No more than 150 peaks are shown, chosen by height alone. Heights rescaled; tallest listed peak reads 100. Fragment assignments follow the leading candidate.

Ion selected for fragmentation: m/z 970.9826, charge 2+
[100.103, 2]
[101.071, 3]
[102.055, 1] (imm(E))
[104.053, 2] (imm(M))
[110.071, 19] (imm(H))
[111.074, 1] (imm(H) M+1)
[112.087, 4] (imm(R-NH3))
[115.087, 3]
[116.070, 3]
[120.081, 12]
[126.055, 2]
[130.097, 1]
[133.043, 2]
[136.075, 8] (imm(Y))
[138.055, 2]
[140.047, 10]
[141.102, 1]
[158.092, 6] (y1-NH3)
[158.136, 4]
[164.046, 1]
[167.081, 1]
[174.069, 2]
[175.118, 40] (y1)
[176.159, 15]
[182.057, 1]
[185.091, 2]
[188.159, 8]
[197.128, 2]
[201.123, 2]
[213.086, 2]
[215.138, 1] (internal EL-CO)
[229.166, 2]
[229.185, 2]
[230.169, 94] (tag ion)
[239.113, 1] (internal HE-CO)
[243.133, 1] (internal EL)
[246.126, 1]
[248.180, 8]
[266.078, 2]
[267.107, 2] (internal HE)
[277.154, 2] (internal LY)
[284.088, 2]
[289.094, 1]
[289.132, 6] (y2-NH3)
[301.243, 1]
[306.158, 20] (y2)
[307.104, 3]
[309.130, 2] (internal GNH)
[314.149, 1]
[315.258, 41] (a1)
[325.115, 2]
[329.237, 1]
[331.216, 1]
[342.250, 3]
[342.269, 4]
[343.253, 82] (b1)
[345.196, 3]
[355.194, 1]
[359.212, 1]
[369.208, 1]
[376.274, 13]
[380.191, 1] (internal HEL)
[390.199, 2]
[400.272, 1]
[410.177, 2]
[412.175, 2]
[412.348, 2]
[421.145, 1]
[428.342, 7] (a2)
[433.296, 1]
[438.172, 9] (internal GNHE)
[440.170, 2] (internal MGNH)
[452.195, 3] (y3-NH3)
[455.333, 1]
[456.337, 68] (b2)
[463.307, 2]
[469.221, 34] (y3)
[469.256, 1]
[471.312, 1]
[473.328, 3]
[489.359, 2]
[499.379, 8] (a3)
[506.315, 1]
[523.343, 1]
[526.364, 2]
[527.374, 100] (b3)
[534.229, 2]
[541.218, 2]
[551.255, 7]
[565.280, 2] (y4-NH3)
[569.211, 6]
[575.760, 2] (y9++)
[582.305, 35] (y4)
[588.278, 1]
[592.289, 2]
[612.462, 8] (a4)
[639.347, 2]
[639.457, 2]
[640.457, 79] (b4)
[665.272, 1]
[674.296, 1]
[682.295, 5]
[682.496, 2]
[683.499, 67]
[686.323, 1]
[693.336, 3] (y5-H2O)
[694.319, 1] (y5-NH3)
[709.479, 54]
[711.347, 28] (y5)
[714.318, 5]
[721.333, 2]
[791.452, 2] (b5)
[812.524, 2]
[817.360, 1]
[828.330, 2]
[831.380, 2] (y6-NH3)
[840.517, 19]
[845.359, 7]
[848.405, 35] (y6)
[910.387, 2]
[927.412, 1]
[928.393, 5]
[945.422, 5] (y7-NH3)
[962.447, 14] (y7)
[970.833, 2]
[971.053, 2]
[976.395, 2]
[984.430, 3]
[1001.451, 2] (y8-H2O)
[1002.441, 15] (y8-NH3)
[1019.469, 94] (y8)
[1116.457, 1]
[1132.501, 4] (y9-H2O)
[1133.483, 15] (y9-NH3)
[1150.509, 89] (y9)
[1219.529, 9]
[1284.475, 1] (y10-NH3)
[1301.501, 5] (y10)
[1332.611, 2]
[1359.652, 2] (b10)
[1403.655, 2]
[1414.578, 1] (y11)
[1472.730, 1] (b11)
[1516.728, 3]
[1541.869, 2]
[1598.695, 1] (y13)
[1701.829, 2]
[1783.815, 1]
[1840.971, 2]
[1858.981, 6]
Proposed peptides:
* [+229.1629]-ILALC[+47.9847]MGNHELYMR (90%)
PTMs: a TMT 6/10/11-plex tag on the N-terminus and trioxidation on C5; Formula: C80[13C]4H138N21[15N]O24S3; Calculated monoisotopic mass: 1939.9521 Da; Precursor error: -0.7 ppm; Residues whose order the peaks leave open: none

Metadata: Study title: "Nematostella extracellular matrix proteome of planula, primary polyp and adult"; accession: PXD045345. The origin of the sample is Nematostella vectensis. Experimental condition: material: decellularized mesoglea (extracellular matrix). Protease for the digest: trypsin. The spectra were recorded on Q Exactive.